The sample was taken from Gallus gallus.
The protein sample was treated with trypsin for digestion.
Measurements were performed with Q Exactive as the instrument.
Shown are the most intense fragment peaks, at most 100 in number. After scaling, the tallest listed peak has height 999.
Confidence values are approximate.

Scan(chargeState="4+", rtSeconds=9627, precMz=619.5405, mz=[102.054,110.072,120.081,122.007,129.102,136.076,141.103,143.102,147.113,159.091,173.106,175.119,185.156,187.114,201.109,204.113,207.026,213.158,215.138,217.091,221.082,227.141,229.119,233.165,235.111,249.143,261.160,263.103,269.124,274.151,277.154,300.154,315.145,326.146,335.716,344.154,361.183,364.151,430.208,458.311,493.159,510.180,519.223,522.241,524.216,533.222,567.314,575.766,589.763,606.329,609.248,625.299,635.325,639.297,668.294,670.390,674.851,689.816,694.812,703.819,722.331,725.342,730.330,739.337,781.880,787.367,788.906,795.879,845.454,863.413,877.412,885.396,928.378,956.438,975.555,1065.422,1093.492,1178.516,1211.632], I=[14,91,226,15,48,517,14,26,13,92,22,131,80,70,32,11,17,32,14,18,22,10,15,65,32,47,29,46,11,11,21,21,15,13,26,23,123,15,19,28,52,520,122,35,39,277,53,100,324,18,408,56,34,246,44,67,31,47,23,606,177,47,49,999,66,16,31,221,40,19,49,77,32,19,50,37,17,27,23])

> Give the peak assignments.
- 175.119: y1 +R
- 361.183: y3 +GE
- 510.180: y4 +C(mmts)
- 609.248: y5 +V
- 722.331: y6 +L
- 885.396: y7 +Y
- 522.241: b5
- 635.325: b6 +L
- 928.378: b9 +C(mmts)GS
- 533.222: b10++ +H
- 1178.516: b11 +L
- 589.763: b11++
- 639.297: b12++ +V
- 703.819: b13++ +E
- 739.337: b14++ +A
- 795.879: b15++ +L
- 877.412: b16++ +Y
- 344.154: y3-NH3
- 524.216: b10-H2O++
- 694.812: b13-H2O++
- 730.330: b14-H2O++
- 787.367: b15-NH3++
- 207.026: int C(mmts)G
- 213.158: int LV
- 229.119: int VE
- 277.154: int LY
- 300.154: int VEA
- 102.054: imm. E
- 110.072: imm. H
- 136.076: imm. Y

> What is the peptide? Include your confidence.
AANQHLC(mmts)GSHLVEALYLVC(mmts)GER 0.99

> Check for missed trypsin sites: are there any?
No.

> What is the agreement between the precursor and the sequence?
The calculated m/z comes out at 619.5405, for an error of +0.1 ppm.